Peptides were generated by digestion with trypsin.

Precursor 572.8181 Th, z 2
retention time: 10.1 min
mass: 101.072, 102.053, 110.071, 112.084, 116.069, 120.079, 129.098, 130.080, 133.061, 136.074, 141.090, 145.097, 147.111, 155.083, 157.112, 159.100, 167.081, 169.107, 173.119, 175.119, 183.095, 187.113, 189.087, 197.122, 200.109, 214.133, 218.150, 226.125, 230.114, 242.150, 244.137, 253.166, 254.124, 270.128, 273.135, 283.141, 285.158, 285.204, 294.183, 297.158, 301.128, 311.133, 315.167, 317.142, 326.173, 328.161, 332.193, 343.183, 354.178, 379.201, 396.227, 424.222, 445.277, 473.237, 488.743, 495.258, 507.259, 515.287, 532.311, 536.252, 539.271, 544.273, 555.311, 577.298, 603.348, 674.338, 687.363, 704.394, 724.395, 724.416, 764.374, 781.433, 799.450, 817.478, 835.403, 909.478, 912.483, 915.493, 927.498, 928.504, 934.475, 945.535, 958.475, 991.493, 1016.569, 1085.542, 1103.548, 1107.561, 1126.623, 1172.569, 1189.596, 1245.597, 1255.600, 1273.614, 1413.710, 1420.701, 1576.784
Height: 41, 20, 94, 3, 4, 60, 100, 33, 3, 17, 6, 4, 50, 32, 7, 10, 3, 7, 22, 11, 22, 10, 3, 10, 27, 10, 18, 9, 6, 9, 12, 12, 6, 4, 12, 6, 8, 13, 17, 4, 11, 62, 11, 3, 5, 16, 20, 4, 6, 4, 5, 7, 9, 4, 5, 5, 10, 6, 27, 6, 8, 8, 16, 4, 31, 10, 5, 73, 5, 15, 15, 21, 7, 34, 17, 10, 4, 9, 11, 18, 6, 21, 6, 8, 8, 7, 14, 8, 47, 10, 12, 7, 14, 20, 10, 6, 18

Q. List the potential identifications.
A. QAQLTASINAK
Certainty: near certain, 99%

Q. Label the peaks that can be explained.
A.
101.072: a1
147.111: y1
218.150: y2
311.133: b3-NH3
315.167: y3-NH3
328.161: b3
332.193: y3
424.222: b4-NH3
445.277: y4
515.287: y5-NH3
532.311: y5
603.348: y6
687.363: y7-NH3
704.394: y7
817.478: y8
909.478: b9-H2O
927.498: b9
928.504: y9-NH3
945.535: y9
1016.569: y10

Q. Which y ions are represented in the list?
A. y1, y2, y3, y4, y5, y6, y7, y8, y9 and y10.

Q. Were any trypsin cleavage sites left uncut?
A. No.